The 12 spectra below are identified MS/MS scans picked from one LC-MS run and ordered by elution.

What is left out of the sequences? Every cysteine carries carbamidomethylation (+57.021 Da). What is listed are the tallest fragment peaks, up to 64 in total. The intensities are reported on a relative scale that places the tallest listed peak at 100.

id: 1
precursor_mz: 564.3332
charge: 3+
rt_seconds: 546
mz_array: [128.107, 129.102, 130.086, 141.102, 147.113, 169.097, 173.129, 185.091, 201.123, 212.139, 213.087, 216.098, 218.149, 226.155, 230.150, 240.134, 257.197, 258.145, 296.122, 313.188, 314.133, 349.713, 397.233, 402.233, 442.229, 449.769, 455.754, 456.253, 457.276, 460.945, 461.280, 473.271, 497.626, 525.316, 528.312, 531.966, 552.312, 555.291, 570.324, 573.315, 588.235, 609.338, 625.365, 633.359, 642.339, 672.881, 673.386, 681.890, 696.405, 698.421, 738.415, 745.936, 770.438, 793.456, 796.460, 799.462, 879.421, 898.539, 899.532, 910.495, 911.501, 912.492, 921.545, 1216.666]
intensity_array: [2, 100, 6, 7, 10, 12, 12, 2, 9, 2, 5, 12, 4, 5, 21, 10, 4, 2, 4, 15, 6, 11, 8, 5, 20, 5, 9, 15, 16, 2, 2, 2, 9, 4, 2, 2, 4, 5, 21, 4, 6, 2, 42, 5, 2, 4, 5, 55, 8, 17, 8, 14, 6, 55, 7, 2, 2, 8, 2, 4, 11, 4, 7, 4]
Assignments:
y1	147.11
y2	218.15
y5	457.28
y6	528.31
y7	625.37
y7++	313.19
y8	696.41
y9	793.46
y9++	397.23
y10	921.55
y10++	461.28
y13++	633.36
y14++	681.89
y15++	745.94
y15+++	497.63
y16++	796.46
b2	201.12
b6	642.34
b7	770.44
b8	898.54
b8++	449.77
y1-H2O	129.10
y1-NH3	130.09
y14-H2O++	672.88
y14-NH3++	673.39
b12-NH3++	609.34
a2	173.13
internal-PA-CO	141.10
internal-PA	169.10
internal-PS	185.09
internal-TK-H2O	212.14
internal-KP	226.16
internal-TK	230.15
internal-APA	240.13
internal-KK	257.20
internal-EK	258.15
internal-PSE-H2O	296.12
internal-PSE	314.13
internal-KPSE	442.23
internal-PSEKK	570.32
Best hit: VTKPSEKKPAPAPAAAK, probability 0.99
Probably co-isolated: TNPDPKAPASK, charge 2, m/z 563.30; its peaks: b2 216.10, y4 402.23, y5 473.27, y7 698.42, y9 910.50

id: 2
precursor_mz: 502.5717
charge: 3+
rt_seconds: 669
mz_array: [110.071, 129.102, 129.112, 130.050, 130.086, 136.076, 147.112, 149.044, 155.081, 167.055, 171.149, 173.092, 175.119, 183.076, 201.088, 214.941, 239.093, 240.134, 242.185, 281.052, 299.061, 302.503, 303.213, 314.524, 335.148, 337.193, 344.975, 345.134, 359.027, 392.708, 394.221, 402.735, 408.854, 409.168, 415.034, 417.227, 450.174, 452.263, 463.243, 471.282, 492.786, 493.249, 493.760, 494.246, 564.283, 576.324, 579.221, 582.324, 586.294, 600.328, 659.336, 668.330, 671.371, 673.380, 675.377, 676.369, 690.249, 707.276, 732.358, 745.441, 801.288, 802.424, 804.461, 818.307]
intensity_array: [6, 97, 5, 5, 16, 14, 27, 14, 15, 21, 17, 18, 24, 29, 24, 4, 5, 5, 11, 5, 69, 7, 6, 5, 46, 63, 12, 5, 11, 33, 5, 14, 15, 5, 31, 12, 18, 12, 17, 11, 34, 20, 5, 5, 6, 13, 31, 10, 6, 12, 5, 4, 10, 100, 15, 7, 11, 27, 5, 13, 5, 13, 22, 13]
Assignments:
y1	175.12
y2	335.15
y3	450.17
y4	579.22
y5	707.28
b2	242.19
b6	600.33
b7	671.37
b11++	586.29
y5-NH3	690.25
y5-H2O++	345.13
y6-NH3	818.31
y6-H2O++	409.17
b6-H2O	582.32
imm. R	129.11
Best hit: LKAEGTAQQEDCR, probability 0.99

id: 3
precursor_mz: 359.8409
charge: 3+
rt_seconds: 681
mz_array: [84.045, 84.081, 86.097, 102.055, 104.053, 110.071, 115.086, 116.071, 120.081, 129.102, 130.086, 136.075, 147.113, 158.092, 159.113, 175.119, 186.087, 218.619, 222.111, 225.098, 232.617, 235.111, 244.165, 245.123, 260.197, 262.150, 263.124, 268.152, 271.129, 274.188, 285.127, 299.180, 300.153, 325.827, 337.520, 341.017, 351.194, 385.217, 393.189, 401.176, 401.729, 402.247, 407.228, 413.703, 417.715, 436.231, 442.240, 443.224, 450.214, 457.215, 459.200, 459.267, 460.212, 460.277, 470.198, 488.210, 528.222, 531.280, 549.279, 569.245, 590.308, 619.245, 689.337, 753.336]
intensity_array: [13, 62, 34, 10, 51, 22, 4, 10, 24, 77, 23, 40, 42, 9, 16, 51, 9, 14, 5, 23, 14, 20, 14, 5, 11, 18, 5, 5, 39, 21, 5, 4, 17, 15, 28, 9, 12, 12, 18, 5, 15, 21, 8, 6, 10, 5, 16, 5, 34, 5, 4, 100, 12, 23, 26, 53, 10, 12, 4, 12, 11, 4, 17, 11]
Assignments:
y1	175.12
y2	274.19
y3	402.25
y4	459.27
y5	590.31
b3	401.18
b4	488.21
b5	619.25
y1-NH3	158.09
y3-NH3	385.22
y4-NH3	442.24
b4-H2O	470.20
a1	102.06
a4	460.21
imm. E-H2O	84.05
imm. M	104.05
Best hit: ERDSMGQVR, probability 0.99

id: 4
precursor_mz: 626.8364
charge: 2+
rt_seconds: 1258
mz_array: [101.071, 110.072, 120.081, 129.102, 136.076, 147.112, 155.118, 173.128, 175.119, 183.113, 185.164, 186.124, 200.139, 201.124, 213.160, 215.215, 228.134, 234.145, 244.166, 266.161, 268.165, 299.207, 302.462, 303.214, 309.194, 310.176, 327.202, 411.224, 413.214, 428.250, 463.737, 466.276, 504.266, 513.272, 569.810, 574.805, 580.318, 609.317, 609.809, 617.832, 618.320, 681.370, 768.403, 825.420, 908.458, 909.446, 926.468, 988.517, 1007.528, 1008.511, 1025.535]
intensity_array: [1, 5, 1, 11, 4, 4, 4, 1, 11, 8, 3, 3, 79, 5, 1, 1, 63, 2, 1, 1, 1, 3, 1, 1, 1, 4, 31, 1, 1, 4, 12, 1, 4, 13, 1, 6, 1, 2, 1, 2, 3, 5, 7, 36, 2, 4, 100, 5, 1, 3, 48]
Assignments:
y1	175.12
y2	303.21
y3	466.28
y4	580.32
y5	681.37
y6	768.40
y7	825.42
y7++	413.21
y8	926.47
y8++	463.74
y9	1025.54
y9++	513.27
y10++	569.81
b2	228.13
b3	327.20
b4	428.25
y8-H2O	908.46
y8-NH3	909.45
y9-H2O	1007.53
y9-NH3	1008.51
y9-H2O++	504.27
b3-H2O	309.19
b3-NH3	310.18
b4-NH3	411.22
a2	200.14
a3	299.21
precursor-H2O++	617.83
precursor-NH3++	618.32
internal-VT-CO	173.13
internal-VT-H2O	183.11
internal-LV-CO	185.16
internal-VT	201.12
internal-LV	213.16
imm. Y	136.08
Best hit: NLVTGSTNYKR, probability 0.99

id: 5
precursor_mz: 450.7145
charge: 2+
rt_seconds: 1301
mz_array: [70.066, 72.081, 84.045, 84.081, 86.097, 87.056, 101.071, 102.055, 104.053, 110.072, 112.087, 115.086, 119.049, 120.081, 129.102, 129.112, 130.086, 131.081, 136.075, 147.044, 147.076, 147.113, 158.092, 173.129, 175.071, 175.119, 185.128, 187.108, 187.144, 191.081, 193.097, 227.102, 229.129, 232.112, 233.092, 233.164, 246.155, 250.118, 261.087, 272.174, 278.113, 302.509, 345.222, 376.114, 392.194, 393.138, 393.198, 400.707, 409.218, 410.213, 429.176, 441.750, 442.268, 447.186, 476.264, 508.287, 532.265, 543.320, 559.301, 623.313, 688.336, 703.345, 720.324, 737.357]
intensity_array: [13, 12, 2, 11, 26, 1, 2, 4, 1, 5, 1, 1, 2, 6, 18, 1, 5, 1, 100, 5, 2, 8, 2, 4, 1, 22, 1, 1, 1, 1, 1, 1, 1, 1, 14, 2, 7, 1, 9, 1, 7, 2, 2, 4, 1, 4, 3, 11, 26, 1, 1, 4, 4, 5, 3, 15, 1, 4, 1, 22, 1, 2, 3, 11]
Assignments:
y1	175.12
y2	246.16
y3	409.22
y4	508.29
y5	623.31
y6	737.36
b2	278.11
b3	393.14
y1-NH3	158.09
y2-NH3	229.13
y3-NH3	392.19
y6-NH3	720.32
b2-NH3	261.09
b3-NH3	376.11
a2	250.12
imm. V	72.08
imm. N	87.06
imm. R-NH3	112.09
imm. R	129.11
imm. Y	136.08
Best hit: YNDVYAR, probability 0.99

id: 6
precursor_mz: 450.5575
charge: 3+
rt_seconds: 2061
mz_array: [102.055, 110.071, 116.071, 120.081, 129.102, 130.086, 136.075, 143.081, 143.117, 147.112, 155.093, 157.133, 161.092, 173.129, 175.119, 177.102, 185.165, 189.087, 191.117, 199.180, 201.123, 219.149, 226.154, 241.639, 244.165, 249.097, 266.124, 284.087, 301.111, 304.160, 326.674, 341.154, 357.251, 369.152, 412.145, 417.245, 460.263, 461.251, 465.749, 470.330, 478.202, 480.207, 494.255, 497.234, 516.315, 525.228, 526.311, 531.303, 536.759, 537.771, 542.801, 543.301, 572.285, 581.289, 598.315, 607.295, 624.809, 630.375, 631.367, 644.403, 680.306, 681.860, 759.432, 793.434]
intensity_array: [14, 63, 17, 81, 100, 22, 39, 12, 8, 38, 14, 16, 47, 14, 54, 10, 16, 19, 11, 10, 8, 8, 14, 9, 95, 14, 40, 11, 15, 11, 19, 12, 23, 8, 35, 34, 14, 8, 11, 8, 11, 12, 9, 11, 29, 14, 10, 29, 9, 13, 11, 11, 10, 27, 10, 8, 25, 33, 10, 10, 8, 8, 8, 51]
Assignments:
y1	175.12
y3	460.26
y4	531.30
y5	630.38
y6	793.43
y7++	465.75
y8++	494.26
y9++	537.77
y10++	581.29
y11++	624.81
b2	189.09
y10-H2O++	572.29
a2	161.09
internal-SSGH	369.15
imm. H	110.07
imm. Y	136.08
Best hit: TSSSGHYVAWVR, probability 0.99

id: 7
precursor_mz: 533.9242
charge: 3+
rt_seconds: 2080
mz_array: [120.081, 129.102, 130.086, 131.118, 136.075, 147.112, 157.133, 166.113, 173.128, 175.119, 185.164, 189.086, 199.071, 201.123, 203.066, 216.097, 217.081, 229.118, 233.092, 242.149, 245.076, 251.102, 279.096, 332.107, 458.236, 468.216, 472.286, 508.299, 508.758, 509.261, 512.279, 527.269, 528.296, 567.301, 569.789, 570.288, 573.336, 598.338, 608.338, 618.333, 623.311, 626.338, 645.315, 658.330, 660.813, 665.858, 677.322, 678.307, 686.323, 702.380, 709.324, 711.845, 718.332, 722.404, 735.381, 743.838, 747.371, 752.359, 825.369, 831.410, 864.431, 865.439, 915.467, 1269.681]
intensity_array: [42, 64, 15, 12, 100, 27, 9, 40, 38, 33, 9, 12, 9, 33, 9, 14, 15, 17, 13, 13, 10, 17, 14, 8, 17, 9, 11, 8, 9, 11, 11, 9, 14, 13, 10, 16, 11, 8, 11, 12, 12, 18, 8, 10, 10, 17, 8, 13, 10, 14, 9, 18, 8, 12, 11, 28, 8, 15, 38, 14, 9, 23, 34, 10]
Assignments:
y1	147.11
y11++	686.32
y12++	743.84
b2	229.12
y1-H2O	129.10
y1-NH3	130.09
y11-H2O++	677.32
b6-H2O	718.33
a2	201.12
internal-DES	332.11
imm. Y	136.08
Best hit: IDESYKELQEM[Oxidation]AK, probability 0.90

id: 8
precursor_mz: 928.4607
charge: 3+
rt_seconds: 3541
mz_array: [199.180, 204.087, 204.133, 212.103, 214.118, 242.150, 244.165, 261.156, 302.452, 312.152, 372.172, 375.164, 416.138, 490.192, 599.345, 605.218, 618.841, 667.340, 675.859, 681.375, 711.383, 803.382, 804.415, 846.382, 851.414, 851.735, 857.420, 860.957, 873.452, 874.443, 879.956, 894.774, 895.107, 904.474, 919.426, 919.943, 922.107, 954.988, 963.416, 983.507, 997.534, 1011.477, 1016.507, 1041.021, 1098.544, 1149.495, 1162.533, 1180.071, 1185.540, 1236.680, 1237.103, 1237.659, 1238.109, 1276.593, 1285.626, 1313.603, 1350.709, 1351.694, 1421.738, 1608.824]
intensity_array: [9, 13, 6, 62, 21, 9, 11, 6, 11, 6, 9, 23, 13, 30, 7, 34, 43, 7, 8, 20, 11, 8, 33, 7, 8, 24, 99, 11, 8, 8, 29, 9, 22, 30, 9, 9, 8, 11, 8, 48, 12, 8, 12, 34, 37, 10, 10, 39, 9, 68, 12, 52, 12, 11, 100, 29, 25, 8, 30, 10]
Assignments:
y2	204.13
y3	261.16
y6	599.35
y9	997.53
y12	1236.68
y12++	618.84
y13	1350.71
y13++	675.86
y14	1421.74
y14++	711.38
y15++	804.42
y16++	860.96
y17++	904.47
y18++	954.99
y19++	983.51
y20++	1041.02
y21++	1098.54
y22++	1180.07
y23++	1237.10
y24++	1285.63
b2	214.12
y13-NH3++	667.34
y24-H2O++	1276.59
internal-PN	212.10
internal-IQ	242.15
internal-PNY	375.16
internal-PNYD	490.19
internal-PNYDD	605.22
Best hit: NVPNYDDGTSLWANPAANQRPIQGGK, probability 0.90

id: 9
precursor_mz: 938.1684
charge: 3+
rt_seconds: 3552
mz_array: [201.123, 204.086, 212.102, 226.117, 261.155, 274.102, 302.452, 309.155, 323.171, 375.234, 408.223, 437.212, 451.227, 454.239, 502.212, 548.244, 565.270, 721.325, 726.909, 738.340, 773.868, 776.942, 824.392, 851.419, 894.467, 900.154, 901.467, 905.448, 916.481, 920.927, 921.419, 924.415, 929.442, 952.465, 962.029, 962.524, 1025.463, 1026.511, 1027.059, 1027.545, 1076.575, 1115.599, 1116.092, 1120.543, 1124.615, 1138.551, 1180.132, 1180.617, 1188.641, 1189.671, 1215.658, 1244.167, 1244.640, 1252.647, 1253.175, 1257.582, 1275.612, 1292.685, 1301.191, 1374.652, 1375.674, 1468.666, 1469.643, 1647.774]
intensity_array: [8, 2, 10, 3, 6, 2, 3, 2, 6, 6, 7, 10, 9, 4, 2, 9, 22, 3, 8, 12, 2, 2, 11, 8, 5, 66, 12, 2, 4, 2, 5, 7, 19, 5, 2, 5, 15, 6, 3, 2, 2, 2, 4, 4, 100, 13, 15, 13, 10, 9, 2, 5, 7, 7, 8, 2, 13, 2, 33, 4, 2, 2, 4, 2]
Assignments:
y3	375.23
y12++	726.91
y16++	962.03
y19++	1124.62
y20++	1188.64
y22++	1301.19
y23+++	900.15
b3	212.10
b4	309.16
b5	437.21
b6	565.27
y19-H2O++	1115.60
y19-NH3++	1116.09
y20-NH3++	1180.13
y22-NH3++	1292.69
b6-NH3	548.24
internal-LS	201.12
internal-PQ	226.12
internal-PPQ	323.17
internal-PPQQ	451.23
y16++ isotope	962.52
Best hit: GGPPQQPVEEEIVPRPIIKEEDLSR, probability 0.90
Probably co-isolated: EVTGDVHLTWNSEFNK, charge 2, m/z 938.45; its peaks: y2 261.16, y3 408.22, b5 502.21, b7 738.34, b8 851.42, y7 924.42, b9 952.47, y8 1025.46, b10 1138.55, y10 1275.61, b13 1468.67, y14 1647.77

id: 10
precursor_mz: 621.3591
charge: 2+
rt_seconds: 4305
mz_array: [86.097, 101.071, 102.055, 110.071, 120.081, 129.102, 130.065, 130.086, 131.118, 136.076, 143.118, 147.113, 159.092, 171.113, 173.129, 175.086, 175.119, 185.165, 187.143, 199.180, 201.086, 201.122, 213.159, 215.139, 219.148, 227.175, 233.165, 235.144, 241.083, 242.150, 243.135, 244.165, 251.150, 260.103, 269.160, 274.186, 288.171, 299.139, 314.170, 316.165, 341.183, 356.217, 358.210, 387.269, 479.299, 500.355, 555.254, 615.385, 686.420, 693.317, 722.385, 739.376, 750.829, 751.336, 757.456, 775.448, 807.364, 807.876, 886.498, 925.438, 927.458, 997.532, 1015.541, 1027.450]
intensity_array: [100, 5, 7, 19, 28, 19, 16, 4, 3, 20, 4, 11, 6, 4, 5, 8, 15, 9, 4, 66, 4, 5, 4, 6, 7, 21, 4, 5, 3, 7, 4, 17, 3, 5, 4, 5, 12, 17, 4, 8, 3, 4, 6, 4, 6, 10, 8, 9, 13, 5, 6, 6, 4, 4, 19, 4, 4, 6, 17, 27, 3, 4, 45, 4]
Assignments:
y1	175.12
y2	274.19
y3	387.27
y4	500.36
y5	615.39
y6	686.42
y7	757.46
y8	886.50
y9	1015.54
b2	227.18
b3	356.22
y9-H2O	997.53
a2	199.18
internal-IV-CO	185.17
internal-EA	201.09
internal-IV	213.16
internal-IE-CO	215.14
internal-IE	243.14
imm. L/I	86.10
imm. E	102.06
Best hit: LIEEAADLIVR, probability 0.99

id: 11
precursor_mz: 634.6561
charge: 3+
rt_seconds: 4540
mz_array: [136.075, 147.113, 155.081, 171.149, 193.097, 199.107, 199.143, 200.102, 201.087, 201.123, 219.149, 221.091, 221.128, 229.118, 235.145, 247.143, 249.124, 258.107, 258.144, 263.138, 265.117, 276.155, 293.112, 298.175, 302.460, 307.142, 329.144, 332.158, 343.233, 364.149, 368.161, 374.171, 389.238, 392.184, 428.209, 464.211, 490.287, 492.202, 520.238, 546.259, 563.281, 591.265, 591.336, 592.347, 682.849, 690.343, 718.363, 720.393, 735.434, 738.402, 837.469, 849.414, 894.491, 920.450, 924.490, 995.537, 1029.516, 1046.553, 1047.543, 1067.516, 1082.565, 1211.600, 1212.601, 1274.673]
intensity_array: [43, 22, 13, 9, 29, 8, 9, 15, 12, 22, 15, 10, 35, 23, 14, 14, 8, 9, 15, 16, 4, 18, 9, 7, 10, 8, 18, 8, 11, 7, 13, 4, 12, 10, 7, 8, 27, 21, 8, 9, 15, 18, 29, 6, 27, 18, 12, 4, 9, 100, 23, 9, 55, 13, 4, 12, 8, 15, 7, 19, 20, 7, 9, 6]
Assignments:
y1	147.11
y7	849.41
y8	920.45
y9	1067.52
y12++	682.85
y13++	718.36
b2	221.09
b3	368.16
a2	193.10
imm. Y	136.08
Best hit: GYFVAPTVFADVKDNMK, probability 0.95
Probably co-isolated: AGAEYVVESTGVFTTIEK, charge 3, m/z 634.32; its peaks: b3 200.10, y2 276.16, b4 329.14, y3 389.24, y4 490.29, y5 591.34, b7 690.34, y6 738.40, y7 837.47, y8 894.49, y9 995.54, y10 1082.57

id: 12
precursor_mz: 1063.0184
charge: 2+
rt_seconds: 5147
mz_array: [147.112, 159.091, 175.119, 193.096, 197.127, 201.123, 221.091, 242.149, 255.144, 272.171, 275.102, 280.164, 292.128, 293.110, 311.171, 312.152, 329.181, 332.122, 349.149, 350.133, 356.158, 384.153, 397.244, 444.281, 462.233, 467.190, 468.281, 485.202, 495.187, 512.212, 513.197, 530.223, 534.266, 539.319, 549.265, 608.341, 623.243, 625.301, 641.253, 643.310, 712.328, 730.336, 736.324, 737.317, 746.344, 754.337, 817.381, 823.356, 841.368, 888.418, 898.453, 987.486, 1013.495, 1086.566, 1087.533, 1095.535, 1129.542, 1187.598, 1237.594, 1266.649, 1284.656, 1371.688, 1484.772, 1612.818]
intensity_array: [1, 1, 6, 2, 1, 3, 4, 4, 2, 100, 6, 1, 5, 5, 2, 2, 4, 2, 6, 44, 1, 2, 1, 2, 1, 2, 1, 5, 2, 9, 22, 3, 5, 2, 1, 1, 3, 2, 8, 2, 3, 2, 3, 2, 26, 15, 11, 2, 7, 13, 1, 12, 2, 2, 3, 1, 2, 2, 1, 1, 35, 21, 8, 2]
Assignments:
y1	175.12
y2	272.17
y4	534.27
y6	746.34
y7	817.38
y8	888.42
y9	987.49
y11	1187.60
y12	1284.66
y13	1371.69
y14	1484.77
y15	1612.82
b2	293.11
b3	350.13
b4	513.20
b5	641.25
b6	754.34
b7	841.37
b11	1237.59
y2-NH3	255.14
y12-H2O	1266.65
b2-H2O	275.10
b3-H2O	332.12
b4-H2O	495.19
b5-H2O	623.24
b6-H2O	736.32
b6-NH3	737.32
b7-H2O	823.36
a4	485.20
internal-YG-CO	193.10
internal-LS	201.12
internal-YG	221.09
internal-QL	242.15
internal-YQ	292.13
internal-QLS-H2O	311.17
internal-QLS	329.18
internal-GYQ	349.15
internal-YGY	384.15
internal-PTVV	397.24
internal-GYQL	462.23
internal-PTVVA	468.28
internal-YGYQ	512.21
internal-PTVVAA	539.32
Best hit: [Acetyl]-SYGYQLSPTVVAAPDFDPR, probability 0.99

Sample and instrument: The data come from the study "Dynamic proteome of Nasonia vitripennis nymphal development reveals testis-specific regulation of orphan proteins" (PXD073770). organism=Nasonia vitripennis. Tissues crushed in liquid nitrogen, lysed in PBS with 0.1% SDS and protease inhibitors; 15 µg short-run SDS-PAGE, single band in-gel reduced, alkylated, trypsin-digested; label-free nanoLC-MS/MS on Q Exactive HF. The peptides come from proteins digested with trypsin. Instrument = Q Exactive HF.